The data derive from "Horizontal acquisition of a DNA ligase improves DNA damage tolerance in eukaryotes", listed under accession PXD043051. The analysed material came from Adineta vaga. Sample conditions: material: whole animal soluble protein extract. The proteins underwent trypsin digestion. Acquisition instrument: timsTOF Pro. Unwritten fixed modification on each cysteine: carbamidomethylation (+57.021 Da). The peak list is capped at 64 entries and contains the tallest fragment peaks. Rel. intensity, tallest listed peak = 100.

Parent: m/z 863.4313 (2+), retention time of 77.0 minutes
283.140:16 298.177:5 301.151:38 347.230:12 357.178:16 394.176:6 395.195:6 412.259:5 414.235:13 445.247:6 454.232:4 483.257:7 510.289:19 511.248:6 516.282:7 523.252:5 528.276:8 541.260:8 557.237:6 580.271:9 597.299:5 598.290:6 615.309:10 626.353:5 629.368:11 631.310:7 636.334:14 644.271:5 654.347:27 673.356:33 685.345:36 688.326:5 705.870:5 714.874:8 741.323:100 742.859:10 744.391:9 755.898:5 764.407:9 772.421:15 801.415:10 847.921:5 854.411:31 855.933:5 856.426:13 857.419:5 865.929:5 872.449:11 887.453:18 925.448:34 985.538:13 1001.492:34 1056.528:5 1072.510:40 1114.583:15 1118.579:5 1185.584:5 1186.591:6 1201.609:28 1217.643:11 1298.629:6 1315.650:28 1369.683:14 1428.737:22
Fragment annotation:
| m/z | ion |
|---|---|
| 394.176 | y3 |
| 557.237 | y4 |
| 644.271 | y5 |
| 741.323 | y6 |
| 854.411 | y7 |
| 925.448 | y8 |
| 1072.510 | y9 |
| 1185.584 | y10 |
| 1369.683 | y12 |
| 685.345 | y12++ |
| 742.859 | y13++ |
| 357.178 | b4 |
| 454.232 | b5 |
| 541.260 | b6 |
| 654.347 | b7 |
| 801.415 | b8 |
| 872.449 | b9 |
| 985.538 | b10 |
| 523.252 | b6-H2O |
| 636.334 | b7-H2O |
| 626.353 | a7 |
| 298.177 | int PSI |
| 445.247 | int PSIF |
| 516.282 | int PSIFA |
| 629.368 | int PSIFAL |
| 1186.591 | y10 isotope |
Proposed peptides:
* GAIDPSIFALPSYCSK (prob. 0.99)
PTMs: only the fixed ones | Elemental formula: C78H120N18O24S | Calculated mass: 1724.8444 Da | Intensity explained: 49% | Bonds covered: 11 of 15 | Precursor neutral mass: 1724.848 Da | Order not shown by the fragments: G1-I3, C14-K16